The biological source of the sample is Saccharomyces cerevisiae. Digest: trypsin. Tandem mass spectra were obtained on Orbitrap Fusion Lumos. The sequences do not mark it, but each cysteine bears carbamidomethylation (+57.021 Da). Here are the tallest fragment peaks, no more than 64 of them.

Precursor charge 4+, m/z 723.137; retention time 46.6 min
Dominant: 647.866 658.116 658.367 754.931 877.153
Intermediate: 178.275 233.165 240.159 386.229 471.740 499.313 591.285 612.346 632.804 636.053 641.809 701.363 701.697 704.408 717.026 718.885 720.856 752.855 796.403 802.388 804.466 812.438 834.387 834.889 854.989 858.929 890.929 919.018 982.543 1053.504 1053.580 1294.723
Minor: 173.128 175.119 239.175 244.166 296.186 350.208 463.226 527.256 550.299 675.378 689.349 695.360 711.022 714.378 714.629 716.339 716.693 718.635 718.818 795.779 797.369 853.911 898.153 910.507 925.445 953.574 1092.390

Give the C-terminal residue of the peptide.
R, arginine.

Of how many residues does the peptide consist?
The peptide has 26 residues.

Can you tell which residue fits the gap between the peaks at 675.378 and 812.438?
Measured gap 137.060 versus residue mass 137.059: a match to histidine (H).

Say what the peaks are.
175.119: y1 +R; 675.378: y6; 812.438: y7 +H; 982.543: y9 +GI; 1053.580: y10 +A; 612.346: y11++ +K[Acetyl]; 1294.723: y12 +A; 647.866: y12++; 704.408: y13++ +I; 754.931: y14++ +T; 804.466: y15++ +V; 854.989: y16++ +T; 919.018: y17++ +Q; 550.299: b5; 796.403: b7 +VM[Oxidation]; 925.445: b8 +E; 463.226: b8++; 1053.504: b9 +Q; 527.256: b9++; 591.285: b10++ +Q; 641.809: b11++ +T; 910.507: y17-NH3++; 632.804: b11-H2O++; 718.635: precursor-H2O++++; 718.885: precursor-NH3++++

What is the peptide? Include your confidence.
VAIHEVM[Oxidation]EQQTVTIAK[Acetyl]AGIHTTLNAR
Est. probability: 90%